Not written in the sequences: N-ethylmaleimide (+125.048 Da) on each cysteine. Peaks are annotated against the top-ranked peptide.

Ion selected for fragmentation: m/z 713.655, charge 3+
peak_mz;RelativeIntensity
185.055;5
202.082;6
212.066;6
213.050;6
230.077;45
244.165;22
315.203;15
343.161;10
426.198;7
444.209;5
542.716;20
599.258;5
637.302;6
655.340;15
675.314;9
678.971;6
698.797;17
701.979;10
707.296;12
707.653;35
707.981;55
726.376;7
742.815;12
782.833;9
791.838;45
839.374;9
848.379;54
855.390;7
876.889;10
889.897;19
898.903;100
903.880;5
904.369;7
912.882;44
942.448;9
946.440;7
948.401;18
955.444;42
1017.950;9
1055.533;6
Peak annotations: 898.90 y16 2+; 707.98 parent-NH3 3+; 848.38 y15 2+; 791.84 y14 2+; 230.08 b2; 955.44 y17 2+; 707.65 parent-H2O 3+; 244.17 y2; 889.90 y16-H2O 2+; 698.80 y13 2+; 655.34 y6; 315.20 y3; 343.16 b3; 942.45 y9; 675.31 y18 3+; 782.83 y14-H2O 2+; 839.37 y15-H2O 2+; 726.38 y7; 946.44 y17-H2O 2+; 426.20 b4-H2O; 212.07 b2-H2O; 1055.53 y10; 637.30 y17 3+; 202.08 a2; 213.05 b2-NH3; 444.21 b4
Plausible peptides:
- DNLTLWTSDLSEAPQDAPK + a calcium ion in place of two protons (+37.947 Da) (site open), 0.90
Source protein: RHTO0S02e05248g1_1 (RHTO0S_02e05248g, A0A061APK9)
Species: Rhodotorula toruloides

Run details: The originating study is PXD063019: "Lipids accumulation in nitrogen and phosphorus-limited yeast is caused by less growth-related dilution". Organisms in this study: Yarrowia lipolytica and Rhodotorula toruloides. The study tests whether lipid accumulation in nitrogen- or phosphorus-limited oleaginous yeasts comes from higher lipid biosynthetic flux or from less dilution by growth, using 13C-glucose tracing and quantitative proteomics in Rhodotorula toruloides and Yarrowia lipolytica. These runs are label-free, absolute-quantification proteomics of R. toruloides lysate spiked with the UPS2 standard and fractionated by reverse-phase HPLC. The sample: strain: IFO0880; material: cells; method: label-free data-dependent acquisition, Orbitrap Fusion Lumos. Enzymatic digestion was performed using trypsin. How were the ions fragmented? By HCD.